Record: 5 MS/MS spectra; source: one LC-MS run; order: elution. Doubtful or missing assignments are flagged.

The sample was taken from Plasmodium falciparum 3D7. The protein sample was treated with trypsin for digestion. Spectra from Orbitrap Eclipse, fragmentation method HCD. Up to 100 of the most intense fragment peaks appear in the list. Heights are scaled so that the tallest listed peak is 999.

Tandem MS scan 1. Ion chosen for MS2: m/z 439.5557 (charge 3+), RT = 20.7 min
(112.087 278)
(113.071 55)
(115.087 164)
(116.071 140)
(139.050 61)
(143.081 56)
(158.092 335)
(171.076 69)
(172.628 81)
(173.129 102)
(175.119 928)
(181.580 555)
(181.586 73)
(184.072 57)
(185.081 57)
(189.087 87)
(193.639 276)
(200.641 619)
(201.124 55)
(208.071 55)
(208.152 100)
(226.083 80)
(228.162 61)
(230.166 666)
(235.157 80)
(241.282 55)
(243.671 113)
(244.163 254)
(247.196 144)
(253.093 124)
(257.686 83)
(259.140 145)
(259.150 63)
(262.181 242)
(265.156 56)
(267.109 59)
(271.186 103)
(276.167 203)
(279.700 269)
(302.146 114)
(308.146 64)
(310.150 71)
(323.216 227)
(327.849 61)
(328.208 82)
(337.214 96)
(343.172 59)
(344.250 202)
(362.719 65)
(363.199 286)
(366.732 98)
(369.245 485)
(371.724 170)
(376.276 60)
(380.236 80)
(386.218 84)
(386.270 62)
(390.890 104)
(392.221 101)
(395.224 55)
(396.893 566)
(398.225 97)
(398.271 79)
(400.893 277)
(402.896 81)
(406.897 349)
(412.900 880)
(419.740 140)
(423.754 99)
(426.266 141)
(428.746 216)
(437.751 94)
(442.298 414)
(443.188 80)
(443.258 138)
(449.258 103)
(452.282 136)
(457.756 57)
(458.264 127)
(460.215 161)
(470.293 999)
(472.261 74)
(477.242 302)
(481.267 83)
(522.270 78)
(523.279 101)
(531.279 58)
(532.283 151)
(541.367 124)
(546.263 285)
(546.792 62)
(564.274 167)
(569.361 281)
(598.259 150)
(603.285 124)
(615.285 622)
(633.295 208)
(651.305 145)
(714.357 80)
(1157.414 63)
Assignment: [+229.1629]-RTVS[+79.9663]SNSTR
Chance of being right: 75%
Lower-ranked matches: [+229.1629]-RTVSS[+79.9663]NSTR (confidence 20%); [+229.1629]-RT[+79.9663]VSSNSTR (confidence 5%)
The site of the modification is ambiguous.
Source protein: Uncharacterized protein (PF3D7_1435600, Q8ILA8)
Protein positions: 1405-1413
Identified fragments for the first candidate: 470.29 [b2-NH3] | 175.12 [y1] | 406.90 [parent-H3PO4+++] | 158.09 [y1-NH3] | 477.24 [y4] | 363.20 [y3] | 546.26 [y5-H2O] | 569.36 [b3-NH3] | 112.09 [Imm-R-NH3] | 193.64 [b1++] | 244.16 [b2++] | 428.75 [b6-H3PO4++] | 633.30 [y6-H3PO4] | 276.17 [y2] | 371.72 [b5-H3PO4++] | 564.27 [y5] | 460.22 [y4-NH3] | 259.14 [y2-NH3] | 328.21 [b4-H3PO4++] | 235.16 [b2-H2O++] | 472.26 [b7-H3PO4++] | 386.27 [b1]

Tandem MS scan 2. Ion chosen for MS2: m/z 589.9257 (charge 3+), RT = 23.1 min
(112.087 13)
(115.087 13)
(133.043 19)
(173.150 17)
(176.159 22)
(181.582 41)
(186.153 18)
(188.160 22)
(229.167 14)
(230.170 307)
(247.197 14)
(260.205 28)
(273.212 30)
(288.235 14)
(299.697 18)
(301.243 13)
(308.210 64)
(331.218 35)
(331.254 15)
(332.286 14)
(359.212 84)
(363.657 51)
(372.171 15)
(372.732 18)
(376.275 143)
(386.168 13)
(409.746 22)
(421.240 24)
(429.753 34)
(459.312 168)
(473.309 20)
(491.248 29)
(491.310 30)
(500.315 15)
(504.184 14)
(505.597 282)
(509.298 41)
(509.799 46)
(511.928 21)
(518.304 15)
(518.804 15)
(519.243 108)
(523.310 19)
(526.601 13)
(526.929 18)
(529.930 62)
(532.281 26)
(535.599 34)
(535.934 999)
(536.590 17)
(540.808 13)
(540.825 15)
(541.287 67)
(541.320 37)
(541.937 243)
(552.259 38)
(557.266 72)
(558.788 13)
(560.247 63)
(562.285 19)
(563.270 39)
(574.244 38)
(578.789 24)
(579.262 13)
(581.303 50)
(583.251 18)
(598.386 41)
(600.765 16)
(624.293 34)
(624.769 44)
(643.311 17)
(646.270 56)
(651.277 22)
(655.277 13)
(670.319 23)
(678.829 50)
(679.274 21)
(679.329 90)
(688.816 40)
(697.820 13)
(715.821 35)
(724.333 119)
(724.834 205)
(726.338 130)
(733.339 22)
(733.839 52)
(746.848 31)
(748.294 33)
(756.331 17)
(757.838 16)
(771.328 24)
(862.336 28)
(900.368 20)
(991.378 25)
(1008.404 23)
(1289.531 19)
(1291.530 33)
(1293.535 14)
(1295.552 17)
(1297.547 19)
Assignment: [+229.1629]-EC[+57.0215]C[+57.0215]S[+79.9663]NERM[+15.9949]K[+229.1629]
Chance of being right: 90%
Calculated monoisotopic mass: 1766.7557 Da
Explained intensity: 22%
Source protein: Phosphatidylinositol 4-phosphate 5-kinase (PIP5K, Q8I239)
Protein positions: 811-819
Order not shown by the fragments: S4-R7
Identified fragments: 230.17 [intact tag] | 459.31 [y2-CH4SO] | 376.28 [y1] | 519.24 [b2] | 359.21 [b1] | 557.27 [parent-H3PO4+++] | 574.24 [b7-H3PO4++] | 331.22 [a1] | 748.29 [b4-H3PO4] | 491.25 [a2] | 862.34 [b5-H3PO4] | 991.38 [b6-H3PO4] | 651.28 [a3] | 679.27 [b3] | 523.31 [y2] | 133.04 [Imm-C(cam)] | 112.09 [Imm-R-NH3]

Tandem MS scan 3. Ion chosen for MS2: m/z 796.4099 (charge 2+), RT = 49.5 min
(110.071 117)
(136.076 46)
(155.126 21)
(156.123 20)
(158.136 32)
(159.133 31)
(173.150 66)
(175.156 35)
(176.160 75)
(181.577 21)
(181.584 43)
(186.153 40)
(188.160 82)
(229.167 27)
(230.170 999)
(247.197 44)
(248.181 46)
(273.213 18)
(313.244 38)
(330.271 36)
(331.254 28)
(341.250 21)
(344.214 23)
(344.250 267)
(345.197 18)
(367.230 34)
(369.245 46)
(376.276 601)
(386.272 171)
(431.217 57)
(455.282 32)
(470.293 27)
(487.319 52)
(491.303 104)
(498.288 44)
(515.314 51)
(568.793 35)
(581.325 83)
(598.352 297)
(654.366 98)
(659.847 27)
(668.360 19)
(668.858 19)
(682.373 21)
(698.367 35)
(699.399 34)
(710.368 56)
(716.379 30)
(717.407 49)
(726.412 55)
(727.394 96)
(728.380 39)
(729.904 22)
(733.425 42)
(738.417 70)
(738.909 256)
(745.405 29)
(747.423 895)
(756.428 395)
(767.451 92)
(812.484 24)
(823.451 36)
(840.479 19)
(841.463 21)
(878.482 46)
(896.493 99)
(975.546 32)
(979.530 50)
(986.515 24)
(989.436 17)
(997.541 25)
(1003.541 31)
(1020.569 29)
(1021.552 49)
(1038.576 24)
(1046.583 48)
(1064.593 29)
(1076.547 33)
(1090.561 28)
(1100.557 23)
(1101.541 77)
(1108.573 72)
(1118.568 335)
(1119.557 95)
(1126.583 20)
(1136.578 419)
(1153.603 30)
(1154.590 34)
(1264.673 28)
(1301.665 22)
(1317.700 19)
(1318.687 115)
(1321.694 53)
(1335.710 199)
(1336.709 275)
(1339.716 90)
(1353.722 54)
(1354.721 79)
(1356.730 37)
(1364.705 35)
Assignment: [+229.1629]-RET[+79.9663]ELYDK[+229.1629]
Chance of being right: 99%
Calculated monoisotopic mass: 1590.8060 Da
Explained intensity: 47%
Source protein: Protein CINCH (PF3D7_0407800, Q9U0K8)
Protein positions: 643-650
Order not shown by the fragments: none
Identified fragments: 230.17 [intact tag] | 747.42 [parent-H3PO4++] | 376.28 [y1] | 1118.57 [b7-H3PO4] | 598.35 [b3-H3PO4] | 386.27 [b1] | 491.30 [y2] | 896.49 [y5] | 654.37 [y3] | 727.39 [b4-H3PO4] | 767.45 [y4] | 1108.57 [y7-H3PO4] | 487.32 [a2] | 515.31 [b2] | 979.53 [y6-H3PO4] | 878.48 [y5-H2O] | 136.08 [Imm-Y] | 498.29 [b2-NH3] | 1003.54 [b6-H3PO4] | 840.48 [b5-H3PO4]

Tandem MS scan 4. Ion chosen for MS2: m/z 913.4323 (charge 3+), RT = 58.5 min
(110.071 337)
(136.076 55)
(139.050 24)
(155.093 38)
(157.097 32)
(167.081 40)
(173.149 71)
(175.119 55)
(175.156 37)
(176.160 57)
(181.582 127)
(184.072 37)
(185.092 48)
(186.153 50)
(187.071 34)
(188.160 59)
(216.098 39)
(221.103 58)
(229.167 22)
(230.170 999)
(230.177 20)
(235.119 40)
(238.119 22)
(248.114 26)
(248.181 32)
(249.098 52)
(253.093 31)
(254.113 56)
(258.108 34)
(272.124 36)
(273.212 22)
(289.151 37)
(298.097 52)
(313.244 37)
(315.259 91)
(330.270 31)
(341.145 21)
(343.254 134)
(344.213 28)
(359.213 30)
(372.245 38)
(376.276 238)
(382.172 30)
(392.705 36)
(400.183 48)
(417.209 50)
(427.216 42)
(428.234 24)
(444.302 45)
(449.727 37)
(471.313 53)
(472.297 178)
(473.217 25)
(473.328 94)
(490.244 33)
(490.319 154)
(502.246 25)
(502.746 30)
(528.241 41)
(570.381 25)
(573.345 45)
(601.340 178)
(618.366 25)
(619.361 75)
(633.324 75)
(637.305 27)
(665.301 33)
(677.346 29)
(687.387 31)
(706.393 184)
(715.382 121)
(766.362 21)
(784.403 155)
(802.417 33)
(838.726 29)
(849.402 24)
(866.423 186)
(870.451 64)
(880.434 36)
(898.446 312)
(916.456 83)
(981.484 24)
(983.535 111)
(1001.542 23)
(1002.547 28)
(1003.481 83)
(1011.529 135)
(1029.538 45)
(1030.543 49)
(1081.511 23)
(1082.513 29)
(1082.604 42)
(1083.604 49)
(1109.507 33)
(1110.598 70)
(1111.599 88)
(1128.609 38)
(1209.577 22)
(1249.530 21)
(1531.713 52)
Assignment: [+229.1629]-LEENSNLVPS[+79.9663]SQQHC[+57.0215]SENK[+229.1629]
Chance of being right: 40%
Lower-ranked matches: [+229.1629]-LEENSNLVPSS[+79.9663]QQHC[+57.0215]SENK[+229.1629] (confidence 35%); [+229.1629]-LEENS[+79.9663]NLVPSSQQHC[+57.0215]SENK[+229.1629] (confidence 25%)
The site of the modification is ambiguous.
Source protein: Uncharacterized protein (PF3D7_1464500, Q8IKJ2)
Protein positions: 1436-1454
Identified fragments for the first candidate: 230.17 [intact tag] | 110.07 [Imm-H] | 898.45 [b6-H2O] | 376.28 [y1] | 866.42 [y5] | 706.39 [y4] | 601.34 [b3] | 472.30 [b2] | 784.40 [b5-H2O] | 490.32 [y2] | 1011.53 [b7-H2O] | 343.25 [b1] | 715.38 [b4] | 315.26 [a1] | 1111.60 [b8-H2O isotope] | 1003.48 [y6] | 916.46 [b6] | 619.36 [y3] | 1110.60 [b8-H2O] | 298.10 [int HC[+57.0215]] | 1030.54 [b7 isotope] | 444.30 [a2] | 573.35 [a3] | 1029.54 [b7] | 216.10 [int SQ] | 1128.61 [b8] | 802.42 [b5] | 665.30 [y9-NH3++] | 687.39 [a4] | 502.75 [y6++ isotope] | 1002.55 [a7 isotope] | 502.25 [y6++] | 849.40 [y5-NH3] | 1001.54 [a7]

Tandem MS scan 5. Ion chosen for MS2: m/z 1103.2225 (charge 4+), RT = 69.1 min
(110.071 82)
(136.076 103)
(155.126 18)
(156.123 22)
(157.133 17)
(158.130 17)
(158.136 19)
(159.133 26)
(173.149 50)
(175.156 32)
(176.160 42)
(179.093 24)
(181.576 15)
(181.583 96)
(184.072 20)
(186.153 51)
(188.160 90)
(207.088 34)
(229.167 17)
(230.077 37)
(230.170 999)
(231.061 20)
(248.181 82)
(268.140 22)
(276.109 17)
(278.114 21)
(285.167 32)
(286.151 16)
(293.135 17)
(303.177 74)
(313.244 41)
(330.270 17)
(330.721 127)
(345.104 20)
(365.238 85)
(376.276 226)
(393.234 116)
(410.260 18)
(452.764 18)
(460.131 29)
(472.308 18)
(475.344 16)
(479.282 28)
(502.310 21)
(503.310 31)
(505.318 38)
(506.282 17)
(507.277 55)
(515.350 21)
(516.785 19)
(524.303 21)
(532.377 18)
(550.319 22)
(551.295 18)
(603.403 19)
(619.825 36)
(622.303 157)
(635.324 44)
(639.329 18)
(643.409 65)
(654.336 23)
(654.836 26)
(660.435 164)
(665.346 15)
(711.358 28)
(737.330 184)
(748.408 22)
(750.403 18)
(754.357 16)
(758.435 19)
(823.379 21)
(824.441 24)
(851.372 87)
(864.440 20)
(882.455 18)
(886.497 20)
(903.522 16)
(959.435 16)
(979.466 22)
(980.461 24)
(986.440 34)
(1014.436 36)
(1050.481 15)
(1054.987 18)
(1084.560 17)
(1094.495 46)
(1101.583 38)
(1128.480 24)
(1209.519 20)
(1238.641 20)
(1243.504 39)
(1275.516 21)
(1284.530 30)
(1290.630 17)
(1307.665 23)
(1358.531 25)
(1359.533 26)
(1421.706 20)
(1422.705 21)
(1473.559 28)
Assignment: [+229.1629]-YNDDNYNDDDNK[+229.1629]YNDDDILNS[+79.9663]HS[+79.9663]EQDQRK[+229.1629]
Chance of being right: 55%
Lower-ranked matches: [+229.1629]-YNDDNYNDDDNK[+229.1629]Y[+79.9663]NDDDILNSHS[+79.9663]EQDQRK[+229.1629] (confidence 40%)
The site of the modification is ambiguous.
Source protein: Potassium channel K1 (K1, Q8I5E6)
Protein positions: 245-273
Identified fragments for the first candidate: 230.17 [intact tag] | 376.28 [y1] | 737.33 [b4] | 660.44 [y3] | 622.30 [b3] | 330.72 [y3++] | 393.23 [b1] | 136.08 [Imm-Y] | 851.37 [b5] | 365.24 [a1] | 110.07 [Imm-H] | 643.41 [y3-NH3] | 507.28 [b2] | 1243.50 [b8] | 1101.58 [y7-H3PO4] | 619.83 [y8-H3PO4++] | 1014.44 [b6] | 986.44 [a6] | 460.13 [int NDDD] | 479.28 [a2] | 1473.56 [b10] | 1359.53 [b9 isotope] | 1358.53 [b9] | 1128.48 [b7] | 1275.52 [b17-NH3++] | 823.38 [a5] | 515.35 [y2-NH3] | 345.10 [int NDD] | 886.50 [y5-NH3] | 1238.64 [y8-H3PO4] | 758.44 [y4-NH3] | 516.79 [y6++] | 532.38 [y2] | 551.30 [y7-H3PO4++] | 750.40 [int DNK[+229.1629]Y] | 903.52 [y5]